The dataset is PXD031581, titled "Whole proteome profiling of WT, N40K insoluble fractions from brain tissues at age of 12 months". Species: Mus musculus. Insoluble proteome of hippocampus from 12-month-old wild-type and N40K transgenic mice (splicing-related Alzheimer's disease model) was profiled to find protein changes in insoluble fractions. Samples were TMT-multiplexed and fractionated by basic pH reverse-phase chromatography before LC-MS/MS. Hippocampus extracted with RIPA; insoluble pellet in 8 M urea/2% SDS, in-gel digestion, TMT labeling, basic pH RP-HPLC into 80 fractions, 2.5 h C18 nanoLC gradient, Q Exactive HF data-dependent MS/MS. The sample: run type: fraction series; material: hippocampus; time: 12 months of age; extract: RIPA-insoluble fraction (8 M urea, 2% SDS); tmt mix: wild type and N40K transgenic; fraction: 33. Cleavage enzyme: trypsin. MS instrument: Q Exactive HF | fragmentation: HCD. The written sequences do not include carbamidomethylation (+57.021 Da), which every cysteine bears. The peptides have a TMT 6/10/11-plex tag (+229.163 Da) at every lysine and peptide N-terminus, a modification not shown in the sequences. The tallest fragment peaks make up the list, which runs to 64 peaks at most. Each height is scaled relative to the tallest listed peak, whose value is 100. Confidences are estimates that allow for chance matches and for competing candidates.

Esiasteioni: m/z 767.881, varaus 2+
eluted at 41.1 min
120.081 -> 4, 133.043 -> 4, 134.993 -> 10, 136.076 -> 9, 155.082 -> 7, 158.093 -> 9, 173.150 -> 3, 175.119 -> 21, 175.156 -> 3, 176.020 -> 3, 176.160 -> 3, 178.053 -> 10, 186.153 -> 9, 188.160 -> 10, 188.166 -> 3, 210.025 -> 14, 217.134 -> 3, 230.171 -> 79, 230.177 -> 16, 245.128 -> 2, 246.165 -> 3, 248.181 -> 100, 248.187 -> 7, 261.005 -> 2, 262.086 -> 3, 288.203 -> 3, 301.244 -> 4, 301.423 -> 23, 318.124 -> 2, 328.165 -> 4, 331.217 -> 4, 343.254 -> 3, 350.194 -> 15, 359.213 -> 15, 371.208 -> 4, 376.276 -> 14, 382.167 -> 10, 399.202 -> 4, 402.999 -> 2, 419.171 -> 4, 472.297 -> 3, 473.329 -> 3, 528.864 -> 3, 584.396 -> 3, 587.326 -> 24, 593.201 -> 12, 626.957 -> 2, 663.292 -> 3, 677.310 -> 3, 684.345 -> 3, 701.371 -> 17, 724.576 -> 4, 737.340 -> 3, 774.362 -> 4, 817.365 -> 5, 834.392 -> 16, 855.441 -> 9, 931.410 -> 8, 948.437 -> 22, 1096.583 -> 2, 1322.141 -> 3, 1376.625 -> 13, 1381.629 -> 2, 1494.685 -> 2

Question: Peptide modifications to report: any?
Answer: Modifications to report: none.

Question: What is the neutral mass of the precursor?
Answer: 1533.747 Da, calculated as (m/z − 1.00728) × 2.

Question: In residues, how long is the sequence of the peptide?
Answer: It has 11 residues.

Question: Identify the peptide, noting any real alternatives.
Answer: ELDNPGPFTCR
Estimated probability: 99%

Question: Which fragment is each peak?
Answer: 175.12: y1, 737.34: y6, 834.39: y7, 948.44: y8, 359.21: b1, 472.30: b2, 587.33: b3, 701.37: b4, 855.44: b6, 158.09: y1-NH3, 318.12: y2-NH3, 419.17: y3-NH3, 663.29: y5-NH3, 817.37: y7-NH3, 931.41: y8-NH3, 684.35: b4-NH3, 331.22: a1, 399.20: internal PGPF, 120.08: Imm-F, 133.04: Imm-C(cam), 230.17: cleaved tag

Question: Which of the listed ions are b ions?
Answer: b1, b2, b3, b4 and b6.

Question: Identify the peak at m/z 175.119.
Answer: The peak at m/z 175.119 is y1: the last residue (R), charge 1+.